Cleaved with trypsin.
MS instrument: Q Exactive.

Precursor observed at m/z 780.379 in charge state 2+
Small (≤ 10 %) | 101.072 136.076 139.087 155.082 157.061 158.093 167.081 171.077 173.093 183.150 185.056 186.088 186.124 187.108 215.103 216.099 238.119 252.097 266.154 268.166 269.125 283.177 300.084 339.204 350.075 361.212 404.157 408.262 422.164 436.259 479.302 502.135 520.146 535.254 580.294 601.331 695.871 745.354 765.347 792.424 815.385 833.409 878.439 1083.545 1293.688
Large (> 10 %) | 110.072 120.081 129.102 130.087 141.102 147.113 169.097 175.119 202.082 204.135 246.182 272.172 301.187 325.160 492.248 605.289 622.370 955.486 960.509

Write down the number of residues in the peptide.
Its length is 15 residues.

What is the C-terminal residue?
Arginine (R)

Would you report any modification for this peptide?
Yes, namely phosphorylation on S10.

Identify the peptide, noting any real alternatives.
APPLGAPIAS(ph)PAMMR
Confidence in the match: 0.99
Other candidates: none close

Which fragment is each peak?
a(2): 141.10
b(2): 169.10
y(9)-H3PO4: 955.49
y(5): 605.29
y(1): 175.12
y(13)-H3PO4: 1293.69
b(3): 266.15
y(7)++: 422.16
y(11)-H3PO4: 1083.55
b(5): 436.26
y(14)-H3PO4++: 695.87
int PLG: 268.17
int PLGA: 339.20
a(5): 408.26
y(1)-NH3: 158.09
y(7)-H3PO4: 745.35